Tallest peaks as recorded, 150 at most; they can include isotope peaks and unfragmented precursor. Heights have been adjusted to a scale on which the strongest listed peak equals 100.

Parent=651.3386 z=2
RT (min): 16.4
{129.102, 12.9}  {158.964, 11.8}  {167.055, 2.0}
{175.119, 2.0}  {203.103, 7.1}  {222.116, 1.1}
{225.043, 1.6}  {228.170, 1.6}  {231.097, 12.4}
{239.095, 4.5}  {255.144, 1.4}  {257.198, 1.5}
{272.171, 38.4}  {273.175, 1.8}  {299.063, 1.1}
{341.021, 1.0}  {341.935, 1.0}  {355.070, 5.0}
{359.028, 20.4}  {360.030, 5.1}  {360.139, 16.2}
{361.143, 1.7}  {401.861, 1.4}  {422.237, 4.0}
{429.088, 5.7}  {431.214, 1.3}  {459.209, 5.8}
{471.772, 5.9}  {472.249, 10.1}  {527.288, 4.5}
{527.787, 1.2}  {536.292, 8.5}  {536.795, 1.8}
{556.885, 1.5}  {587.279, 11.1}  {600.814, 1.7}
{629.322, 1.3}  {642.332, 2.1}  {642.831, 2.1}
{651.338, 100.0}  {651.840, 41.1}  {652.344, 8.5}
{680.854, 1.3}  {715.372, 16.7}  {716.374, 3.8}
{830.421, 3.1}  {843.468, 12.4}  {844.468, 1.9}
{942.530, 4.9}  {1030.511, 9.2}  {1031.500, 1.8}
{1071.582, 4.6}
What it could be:
1. TEEVKKDAEPR (very strong, 99%)
Modifications: none
Elemental formula: C54H92N16O21
Calculated mass: 1300.6623 Da
Precursor error: +0.3 ppm
Measured neutral mass: 1300.663 Da
Order taken from the database: A8-E9
Annotated peaks:
m/z 175.119: y1
m/z 203.103: a2
m/z 228.170: int. VK
m/z 231.097: b2
m/z 255.144: y2-NH3
m/z 257.198: int. KK
m/z 272.171: y2
m/z 273.175: y2 isotope
m/z 360.139: b3
m/z 361.143: b3 isotope
m/z 422.237: y7++
m/z 431.214: a4
m/z 459.209: b4
m/z 471.772: y8++
m/z 472.249: y4
m/z 527.288: y9-H2O++
m/z 527.787: y9-H2O++ isotope
m/z 536.292: y9++
m/z 536.795: y9++ isotope
m/z 587.279: y5
m/z 600.814: y10++
m/z 642.332: precursor-H2O++
m/z 642.831: precursor-NH3++
m/z 651.338: precursor++
m/z 651.840: precursor++ isotope
m/z 652.344: precursor++ 2nd isotope
m/z 715.372: y6
m/z 716.374: y6 isotope
m/z 830.421: b7
m/z 843.468: y7
m/z 844.468: y7 isotope
m/z 942.530: y8
m/z 1030.511: b9
m/z 1071.582: y9

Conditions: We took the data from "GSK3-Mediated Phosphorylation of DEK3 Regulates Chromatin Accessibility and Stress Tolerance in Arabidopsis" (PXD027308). The sample comes from Arabidopsis thaliana. Recorded for this sample: material: seedling nuclei; time: 10 days old; genotype: DEK3 T313D-GFP (phospho-mimic); treatment: GFP immunoprecipitation; extract: anti-GFP pull-down of cross-linked nuclear extract. Protein digestion was performed with trypsin. The instrument in this experiment was Q Exactive; ions were fragmented by HCD.